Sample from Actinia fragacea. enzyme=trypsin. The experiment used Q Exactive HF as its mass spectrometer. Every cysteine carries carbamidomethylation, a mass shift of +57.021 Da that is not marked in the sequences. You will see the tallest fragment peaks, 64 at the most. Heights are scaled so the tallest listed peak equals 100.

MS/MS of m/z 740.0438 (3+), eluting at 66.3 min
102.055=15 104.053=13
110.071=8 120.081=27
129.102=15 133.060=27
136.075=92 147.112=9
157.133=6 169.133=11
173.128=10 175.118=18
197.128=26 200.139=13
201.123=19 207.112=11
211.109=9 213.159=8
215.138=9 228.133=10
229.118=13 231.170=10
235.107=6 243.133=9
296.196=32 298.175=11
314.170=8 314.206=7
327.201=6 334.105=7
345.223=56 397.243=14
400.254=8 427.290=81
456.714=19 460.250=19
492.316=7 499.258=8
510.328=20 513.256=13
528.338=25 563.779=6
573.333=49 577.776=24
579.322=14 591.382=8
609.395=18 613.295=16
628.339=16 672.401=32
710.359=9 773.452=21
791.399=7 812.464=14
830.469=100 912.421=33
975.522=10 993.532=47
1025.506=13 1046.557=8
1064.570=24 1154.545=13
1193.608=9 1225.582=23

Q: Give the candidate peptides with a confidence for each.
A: KHEAIMSDLEAYGTVIDGLR
Assignment confidence: 0.99
Close rivals: none found

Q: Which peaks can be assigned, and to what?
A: y8 (830.469) | imm(Y) (136.075) | y3 (345.223) | y5 (573.333) | y9 (993.532) | b8 (912.421) | y6 (672.401) | TVI-H2O internal (296.196) | y10 (1064.570) | b10++ (577.776) | b11 (1225.582) | y7 (773.452) | b8++ (456.714) | TV internal (201.123) | y4 (460.250) | y1 (175.118) | b11++ (613.295) | imm(E) (102.055) | b5 (579.322) | y8-H2O (812.464) | b9++ (513.256) | b10 (1154.545) | b9 (1025.506) | imm(M) (104.053) | DL internal (229.118) | AY-CO internal (207.112) | y9-H2O (975.522) | TV-CO internal (173.128) | y11 (1193.608) | b6 (710.359) | LE internal (243.133) | LE-CO internal (215.138) | VI internal (213.159) | EAI internal (314.170) | imm(H) (110.071) | y10-H2O (1046.557) | TVI internal (314.206) | MSD internal (334.105) | AY internal (235.107)

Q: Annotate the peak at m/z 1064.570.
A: The peak at m/z 1064.570 is y10: the last 10 residues (AYGTVIDGLR), charge 1+.

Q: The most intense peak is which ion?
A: The annotation at m/z 830.469 is y8, which stands for the last 8 residues (GTVIDGLR), charge 1+.

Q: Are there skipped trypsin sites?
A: Yes: after K1 (1 in all).

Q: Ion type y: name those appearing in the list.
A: y1, y3, y4, y5, y6, y7, y8, y9, y10 and y11.